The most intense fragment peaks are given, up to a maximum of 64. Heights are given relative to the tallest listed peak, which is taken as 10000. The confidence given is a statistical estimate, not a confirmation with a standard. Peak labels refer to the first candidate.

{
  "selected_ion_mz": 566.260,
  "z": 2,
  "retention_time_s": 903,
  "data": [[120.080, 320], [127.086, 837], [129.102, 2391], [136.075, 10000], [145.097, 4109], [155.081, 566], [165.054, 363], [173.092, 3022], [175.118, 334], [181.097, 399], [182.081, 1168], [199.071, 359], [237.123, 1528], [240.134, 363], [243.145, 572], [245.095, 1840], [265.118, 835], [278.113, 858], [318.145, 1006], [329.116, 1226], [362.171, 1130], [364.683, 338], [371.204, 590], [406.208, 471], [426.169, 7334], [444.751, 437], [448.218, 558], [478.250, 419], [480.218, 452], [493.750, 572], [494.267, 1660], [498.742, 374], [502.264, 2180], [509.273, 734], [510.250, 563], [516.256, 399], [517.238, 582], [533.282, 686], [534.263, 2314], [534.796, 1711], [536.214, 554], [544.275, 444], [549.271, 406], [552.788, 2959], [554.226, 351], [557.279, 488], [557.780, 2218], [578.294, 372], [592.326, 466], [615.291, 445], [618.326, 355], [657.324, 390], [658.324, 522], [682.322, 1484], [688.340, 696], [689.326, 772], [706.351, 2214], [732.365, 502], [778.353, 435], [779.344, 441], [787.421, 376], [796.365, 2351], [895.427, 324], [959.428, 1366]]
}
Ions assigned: 182.081 y1, 329.116 y2, 426.169 y3, 554.226 y4, 682.322 y5, 796.365 y6, 959.428 y7, 480.218 y7(2+), 173.092 b2, 578.294 b5, 706.351 b6, 265.118 y2-CH4SO, 362.171 y3-CH4SO, 536.214 y4-H2O, 618.326 y5-CH4SO, 732.365 y6-CH4SO, 779.344 y6-NH3, 895.427 y7-CH4SO, 448.218 y7-CH4SO(2+), 155.081 b2-H2O, 318.145 b3-H2O, 688.340 b6-H2O, 689.326 b6-NH3, 145.097 a2, 534.263 precursor-CH4SO(2+), 243.145 int(NK), 245.095 int(PM(+15.99)), 278.113 int(YN), 371.204 int(NKQ), 406.208 int(YNK), 136.075 immonium Y
Match: ATYNKQPM(+15.99)Y
Estimated confidence: almost certain
Other possibilities: nothing close
Formula: C50H74N12O16S
Theoretical neutral mass: 1130.5066 Da
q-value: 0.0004
Protein match: DNA (cytosine-5)-methyltransferase 3A (DNMT3A, Q9Y6K1)
Position in protein: 357-365
Organism: Homo sapiens
Residues the ladder does not order: A1-T2

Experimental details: Origin (species): Homo sapiens. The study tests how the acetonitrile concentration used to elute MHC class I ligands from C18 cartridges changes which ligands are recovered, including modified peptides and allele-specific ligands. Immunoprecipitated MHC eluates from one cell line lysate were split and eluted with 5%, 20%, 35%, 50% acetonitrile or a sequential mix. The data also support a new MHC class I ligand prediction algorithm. Sample conditions: strain: LP-1; material: cell line MHC class I immunopeptides; extract: sequential acetonitrile elution (mix). Note that the peptides were measured with no protease digestion. The instrument in this experiment was Q Exactive; ions were fragmented by HCD.